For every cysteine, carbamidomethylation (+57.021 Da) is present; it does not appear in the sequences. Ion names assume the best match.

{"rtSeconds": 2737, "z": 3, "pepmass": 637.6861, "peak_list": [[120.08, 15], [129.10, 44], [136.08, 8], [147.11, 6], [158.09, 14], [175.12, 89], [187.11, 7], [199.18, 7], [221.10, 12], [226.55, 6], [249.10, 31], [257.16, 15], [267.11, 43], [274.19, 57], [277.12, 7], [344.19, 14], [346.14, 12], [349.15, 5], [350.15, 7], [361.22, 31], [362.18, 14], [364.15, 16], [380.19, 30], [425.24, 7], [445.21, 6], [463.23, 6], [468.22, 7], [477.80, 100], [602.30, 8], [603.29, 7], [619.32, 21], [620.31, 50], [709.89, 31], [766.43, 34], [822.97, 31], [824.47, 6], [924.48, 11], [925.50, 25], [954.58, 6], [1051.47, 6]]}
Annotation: 120.08 = imm(F); 158.09 = y1-NH3; 175.12 = y1; 249.10 = b2-H2O; 267.11 = b2; 380.19 = b3; 477.80 = y8^2; 709.89 = y12^2; 766.43 = y13^2; 822.97 = y14^2; 954.58 = y8
Sequence: EHLIFTTDPEKGVLRR (90%)
Formula: C85H139N25O25; Monoisotopic mass: 1910.0374 Da; Taxon: Fervidobacterium pennivorans; Observed mass: 1910.036 Da

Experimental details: The specimen is from Fervidobacterium pennivorans DSM 9078. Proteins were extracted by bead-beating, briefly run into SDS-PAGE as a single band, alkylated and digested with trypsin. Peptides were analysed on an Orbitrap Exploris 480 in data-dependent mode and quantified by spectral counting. Experimental condition: strain: DSM 9078; genome: CP003260. Proteins were cut into peptides with trypsin. Note that the instrument was Orbitrap Exploris 480.